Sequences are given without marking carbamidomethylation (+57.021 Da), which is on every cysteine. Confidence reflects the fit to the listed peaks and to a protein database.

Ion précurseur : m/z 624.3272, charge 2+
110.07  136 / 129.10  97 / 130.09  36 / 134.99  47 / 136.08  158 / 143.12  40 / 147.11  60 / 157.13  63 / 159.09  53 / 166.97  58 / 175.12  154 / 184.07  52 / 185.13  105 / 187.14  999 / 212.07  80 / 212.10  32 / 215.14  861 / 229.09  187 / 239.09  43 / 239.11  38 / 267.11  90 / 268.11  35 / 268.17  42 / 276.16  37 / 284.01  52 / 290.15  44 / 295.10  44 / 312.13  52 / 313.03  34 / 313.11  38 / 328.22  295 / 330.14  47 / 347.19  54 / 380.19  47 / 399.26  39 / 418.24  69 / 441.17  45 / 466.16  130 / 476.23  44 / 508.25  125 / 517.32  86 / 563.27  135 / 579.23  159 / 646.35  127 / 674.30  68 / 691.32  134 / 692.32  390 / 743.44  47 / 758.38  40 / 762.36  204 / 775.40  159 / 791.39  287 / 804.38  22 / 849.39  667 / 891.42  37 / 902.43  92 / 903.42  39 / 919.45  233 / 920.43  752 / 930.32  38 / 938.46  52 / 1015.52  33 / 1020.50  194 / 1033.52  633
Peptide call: TLLASAQSEAEK, confident
Modified residues: none
Molecular formula: C52H90N14O21
Precursor mass error: -0.5 ppm
Intensity explained: 59%
Order not fixed by the main ion series: T1-L2
Identified fragments:
110.07  136 unknown / 129.10  97 y1-H2O / 130.09  36 y1-NH3 / 134.99  47 unknown / 136.08  158 unknown / 143.12  40 unknown / 147.11  60 y1 / 157.13  63 int LA-CO / 159.09  53 unknown / 166.97  58 unknown / 175.12  154 unknown / 184.07  52 unknown / 185.13  105 int LA / 187.14  999 a2 / 212.07  80 unknown / 212.10  32 unknown / 215.14  861 b2 / 229.09  187 unknown / 239.09  43 unknown / 239.11  38 unknown / 267.11  90 unknown / 268.11  35 unknown / 268.17  42 unknown / 276.16  37 y2 / 284.01  52 unknown / 290.15  44 unknown / 295.10  44 unknown / 312.13  52 unknown / 313.03  34 unknown / 313.11  38 unknown / 328.22  295 b3 / 330.14  47 unknown / 347.19  54 y3 / 380.19  47 unknown / 399.26  39 b4 / 418.24  69 unknown / 441.17  45 unknown / 466.16  130 unknown / 476.23  44 y4 / 508.25  125 y10-H2O++ / 517.32  86 unknown / 563.27  135 y5 / 579.23  159 unknown / 646.35  127 unknown / 674.30  68 y6-NH3 / 691.32  134 y6 / 692.32  390 unknown / 743.44  47 unknown / 758.38  40 unknown / 762.36  204 y7 / 775.40  159 unknown / 791.39  287 unknown / 804.38  22 unknown / 849.39  667 y8 / 891.42  37 unknown / 902.43  92 y9-H2O / 903.42  39 unknown / 919.45  233 unknown / 920.43  752 y9 / 930.32  38 unknown / 938.46  52 unknown / 1015.52  33 unknown / 1020.50  194 unknown / 1033.52  633 y10

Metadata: The analysed material came from Homo sapiens. Ions fragmented via HCD.